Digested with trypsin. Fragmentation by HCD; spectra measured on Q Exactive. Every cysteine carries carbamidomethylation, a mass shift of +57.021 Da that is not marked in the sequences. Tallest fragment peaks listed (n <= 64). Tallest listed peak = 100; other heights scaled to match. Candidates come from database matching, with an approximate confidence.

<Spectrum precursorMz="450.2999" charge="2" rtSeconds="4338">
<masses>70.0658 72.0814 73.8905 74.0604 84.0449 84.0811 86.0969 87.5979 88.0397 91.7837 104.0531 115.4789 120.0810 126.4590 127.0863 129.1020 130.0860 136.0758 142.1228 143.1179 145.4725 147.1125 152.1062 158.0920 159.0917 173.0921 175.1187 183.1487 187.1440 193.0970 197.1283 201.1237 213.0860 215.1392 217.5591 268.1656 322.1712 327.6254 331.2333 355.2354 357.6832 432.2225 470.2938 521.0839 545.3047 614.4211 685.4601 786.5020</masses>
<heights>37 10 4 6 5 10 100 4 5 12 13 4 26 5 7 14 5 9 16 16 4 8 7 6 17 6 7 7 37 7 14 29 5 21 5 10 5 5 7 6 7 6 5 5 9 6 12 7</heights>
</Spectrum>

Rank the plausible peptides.
LTAAVLLAK
P(correct): 99%
Also possible: n/a

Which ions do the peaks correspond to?
L/I immonium: 86.10
a2: 187.14
y2-NH3: 201.12
b2: 215.14
y1-H2O: 129.10
b2-H2O: 197.13
y7: 685.46
V immonium: 72.08
K-NH3 immonium: 84.08
b3-H2O: 268.17
y1: 147.11
y3: 331.23
y8: 786.50
AAVL internal: 355.24
TA internal: 173.09
T immonium: 74.06
y6: 614.42
y1-NH3: 130.09

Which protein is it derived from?
Glucose 1,6-bisphosphate synthase (Pgm2l1, Q8CAA7), residues 133 to 141.